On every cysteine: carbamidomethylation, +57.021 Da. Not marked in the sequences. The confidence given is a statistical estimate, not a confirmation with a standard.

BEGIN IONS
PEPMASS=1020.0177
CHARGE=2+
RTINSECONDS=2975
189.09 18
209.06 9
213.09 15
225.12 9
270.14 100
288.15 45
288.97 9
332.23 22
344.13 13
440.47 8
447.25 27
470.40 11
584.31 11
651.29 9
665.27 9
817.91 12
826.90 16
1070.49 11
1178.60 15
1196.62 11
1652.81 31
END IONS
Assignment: STVVPDMIGHTFAVHN[Deamidated]GKK (fairly high, 90%)
Molecular formula: C90H143N25O27S | Monoisotopic mass: 2038.0306 Da | Explained intensity: 84% | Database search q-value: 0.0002 | Taxon: Nitrospira moscoviensis
Peak identities: 189.09 is b2; 213.09 is internal-PD; 270.14 is b3-18; 288.15 is b3; 332.23 is y3; 344.13 is internal-PDM; 447.25 is y4; 584.31 is y5; 651.29 is internal-PDMIGH; 817.91 is y15-18(2+); 826.90 is y15(2+); 1178.60 is y11-18; 1196.62 is y11; 1652.81 is y15

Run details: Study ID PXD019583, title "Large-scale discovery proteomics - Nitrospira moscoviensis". The sample was taken from Nitrospira moscoviensis. The protein sample was treated with trypsin for digestion. The experiment used Q Exactive as its mass spectrometer.